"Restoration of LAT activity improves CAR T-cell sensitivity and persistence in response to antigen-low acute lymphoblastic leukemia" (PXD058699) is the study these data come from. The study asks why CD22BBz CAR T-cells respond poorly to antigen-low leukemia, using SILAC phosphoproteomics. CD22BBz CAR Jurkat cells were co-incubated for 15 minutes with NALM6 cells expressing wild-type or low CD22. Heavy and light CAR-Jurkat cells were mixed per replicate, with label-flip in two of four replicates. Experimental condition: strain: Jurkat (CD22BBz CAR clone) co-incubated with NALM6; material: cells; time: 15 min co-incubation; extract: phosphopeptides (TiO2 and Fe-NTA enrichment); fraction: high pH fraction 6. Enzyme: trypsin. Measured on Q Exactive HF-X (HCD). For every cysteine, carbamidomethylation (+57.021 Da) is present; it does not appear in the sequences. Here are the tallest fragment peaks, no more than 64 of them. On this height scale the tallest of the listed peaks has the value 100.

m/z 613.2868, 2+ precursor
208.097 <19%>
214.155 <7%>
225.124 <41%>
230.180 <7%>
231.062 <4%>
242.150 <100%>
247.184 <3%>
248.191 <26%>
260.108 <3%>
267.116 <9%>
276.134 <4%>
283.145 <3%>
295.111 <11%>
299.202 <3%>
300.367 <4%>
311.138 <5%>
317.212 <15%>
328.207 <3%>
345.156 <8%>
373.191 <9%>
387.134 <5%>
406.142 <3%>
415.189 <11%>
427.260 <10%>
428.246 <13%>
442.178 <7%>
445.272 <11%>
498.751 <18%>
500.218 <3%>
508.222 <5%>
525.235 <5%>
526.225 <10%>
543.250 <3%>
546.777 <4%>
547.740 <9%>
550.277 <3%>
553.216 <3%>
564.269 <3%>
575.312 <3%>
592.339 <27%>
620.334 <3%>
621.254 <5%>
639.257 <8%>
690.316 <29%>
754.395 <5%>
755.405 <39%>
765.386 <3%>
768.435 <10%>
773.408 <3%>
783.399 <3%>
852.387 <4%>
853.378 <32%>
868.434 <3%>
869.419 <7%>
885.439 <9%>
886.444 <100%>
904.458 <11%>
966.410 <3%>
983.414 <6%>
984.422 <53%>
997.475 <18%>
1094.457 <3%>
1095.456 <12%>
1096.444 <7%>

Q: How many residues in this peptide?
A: 9 residues long.

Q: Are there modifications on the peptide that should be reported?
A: Yes, the peptide is modified: phosphorylation on S7 and a SILAC label on K9.

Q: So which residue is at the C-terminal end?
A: K, that is, lysine.

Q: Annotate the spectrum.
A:
y_2 +PK[Label:2H(4)]: 248.191
y_3 +S[Phospho]: 415.189
y_4 +Q: 543.250
y_5 +F: 690.316
y_6 +Y: 853.378
y_7 +M: 984.422
b_2 +LQ: 242.150
b_3 +M: 373.191
y_2-H2O: 230.180
y_3-H3PO4: 317.212
y_4-H3PO4: 445.272
y_4-H2O: 525.235
y_4-NH3: 526.225
y_5-H3PO4: 592.339
y_6-H3PO4: 755.405
y_7-H3PO4: 886.444
y_7-H2O: 966.410
y_8-NH3: 1095.456
y_8-H2O++: 547.740
b_2-NH3: 225.124
a_2: 214.155
internal-QM: 260.108
internal-MY-CO: 267.116
internal-FQ: 276.134
internal-YF-CO: 283.145
internal-MY: 295.111
internal-YF: 311.138
internal-MYF: 442.178

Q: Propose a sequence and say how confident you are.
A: LQMYFQS[Phospho]PK[Label:2H(4)]
Estimated probability: 99%
Could also be: n/a